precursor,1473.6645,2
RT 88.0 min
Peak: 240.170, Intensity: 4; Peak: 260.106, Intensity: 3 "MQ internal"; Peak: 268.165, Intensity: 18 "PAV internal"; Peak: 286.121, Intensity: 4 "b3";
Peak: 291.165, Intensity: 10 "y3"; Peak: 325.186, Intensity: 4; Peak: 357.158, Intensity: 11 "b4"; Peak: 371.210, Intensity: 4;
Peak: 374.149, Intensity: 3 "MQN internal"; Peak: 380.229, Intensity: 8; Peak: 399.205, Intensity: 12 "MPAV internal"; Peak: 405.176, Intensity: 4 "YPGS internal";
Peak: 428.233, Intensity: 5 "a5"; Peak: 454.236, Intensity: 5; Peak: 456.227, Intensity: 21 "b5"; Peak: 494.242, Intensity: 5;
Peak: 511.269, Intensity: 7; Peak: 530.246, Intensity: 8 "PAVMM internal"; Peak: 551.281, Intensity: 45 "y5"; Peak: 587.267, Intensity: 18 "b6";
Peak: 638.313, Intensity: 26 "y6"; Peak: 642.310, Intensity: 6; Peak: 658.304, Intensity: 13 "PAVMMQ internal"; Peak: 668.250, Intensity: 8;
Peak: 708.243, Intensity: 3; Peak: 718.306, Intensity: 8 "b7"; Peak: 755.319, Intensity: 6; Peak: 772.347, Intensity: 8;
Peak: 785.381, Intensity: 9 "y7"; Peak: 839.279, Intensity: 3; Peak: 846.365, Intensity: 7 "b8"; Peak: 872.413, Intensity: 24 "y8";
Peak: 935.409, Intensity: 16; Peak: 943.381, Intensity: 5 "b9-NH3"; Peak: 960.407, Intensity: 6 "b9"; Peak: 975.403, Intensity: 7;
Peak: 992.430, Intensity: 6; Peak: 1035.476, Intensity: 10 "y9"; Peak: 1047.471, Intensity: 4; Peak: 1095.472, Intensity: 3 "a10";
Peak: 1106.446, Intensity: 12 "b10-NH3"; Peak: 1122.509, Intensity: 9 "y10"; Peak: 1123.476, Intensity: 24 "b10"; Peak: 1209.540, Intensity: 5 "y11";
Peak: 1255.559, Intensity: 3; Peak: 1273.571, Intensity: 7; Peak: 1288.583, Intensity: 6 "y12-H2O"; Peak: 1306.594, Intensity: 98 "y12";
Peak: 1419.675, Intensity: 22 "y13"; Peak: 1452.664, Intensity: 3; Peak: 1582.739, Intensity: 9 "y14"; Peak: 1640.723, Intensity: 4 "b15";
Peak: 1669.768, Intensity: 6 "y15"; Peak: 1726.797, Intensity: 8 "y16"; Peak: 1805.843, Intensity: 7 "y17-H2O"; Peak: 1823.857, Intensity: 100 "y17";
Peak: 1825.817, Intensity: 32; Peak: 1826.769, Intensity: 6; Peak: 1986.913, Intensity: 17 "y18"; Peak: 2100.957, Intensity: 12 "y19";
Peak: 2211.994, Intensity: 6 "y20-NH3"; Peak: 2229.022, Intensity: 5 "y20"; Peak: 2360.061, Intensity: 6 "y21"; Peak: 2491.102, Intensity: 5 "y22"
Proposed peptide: GMPAVMMQNYPGSYLPSSYSFSPYGSK - 99%
Modified residues: none | Elemental formula: C133H192N30O40S3 | Calculated monoisotopic mass: 2945.3074 Da | Share of listed intensity explained: 81% | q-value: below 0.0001 | Order not shown by the fragments: G1-P3, P23-Y24, G25-K27

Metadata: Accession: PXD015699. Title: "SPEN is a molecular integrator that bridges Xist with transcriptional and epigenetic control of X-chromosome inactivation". Source organism: Mus musculus. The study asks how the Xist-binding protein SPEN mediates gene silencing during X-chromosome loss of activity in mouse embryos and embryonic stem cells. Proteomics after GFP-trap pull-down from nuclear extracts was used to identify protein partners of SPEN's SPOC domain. Sample conditions: material: nuclear extract; extract: GFP-trap immunoprecipitate. Enzyme used for proteolysis: trypsin. The measurements used Q Exactive HF-X as the mass spectrometer and HCD for fragmentation.